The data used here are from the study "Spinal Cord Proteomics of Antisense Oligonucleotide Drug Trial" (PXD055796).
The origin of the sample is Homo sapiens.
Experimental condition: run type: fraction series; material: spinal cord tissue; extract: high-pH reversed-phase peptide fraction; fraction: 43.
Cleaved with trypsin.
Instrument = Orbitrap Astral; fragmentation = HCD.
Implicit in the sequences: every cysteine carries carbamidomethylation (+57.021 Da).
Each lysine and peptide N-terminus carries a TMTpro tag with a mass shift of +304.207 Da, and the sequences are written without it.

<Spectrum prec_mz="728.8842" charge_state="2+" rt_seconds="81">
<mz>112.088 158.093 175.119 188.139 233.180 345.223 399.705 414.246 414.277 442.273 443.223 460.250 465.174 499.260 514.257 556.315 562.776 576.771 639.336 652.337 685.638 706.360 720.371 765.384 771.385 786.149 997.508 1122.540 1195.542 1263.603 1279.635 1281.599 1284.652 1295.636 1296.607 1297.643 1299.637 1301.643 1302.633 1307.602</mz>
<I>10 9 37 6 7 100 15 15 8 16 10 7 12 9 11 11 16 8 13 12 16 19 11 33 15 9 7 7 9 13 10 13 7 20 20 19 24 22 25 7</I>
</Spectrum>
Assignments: y3 = 345.223; y1 = 175.119; b1 = 442.273; prec-NH3++ = 720.371; b2 = 556.315; imm R-NH3 = 112.088; y4-NH3 = 443.223; y1-NH3 = 158.093; b7++ = 499.260; b9-NH3++ = 576.771; a1 = 414.277; b7 = 997.508; y4 = 460.250
Peptide call: HNAQGQGN[Deamidated]GLR - 0.98
Modifications: deamidation on N8
Monoisotopic mass: 1455.7503 Da
Error: +2.4 ppm
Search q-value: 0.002
Protein match: Protein phosphatase 1A (PPM1A, P35813)
Location: 13-23
Observed mass: 1455.754 Da
Residues the ladder does not order: A3-G7, G9-L10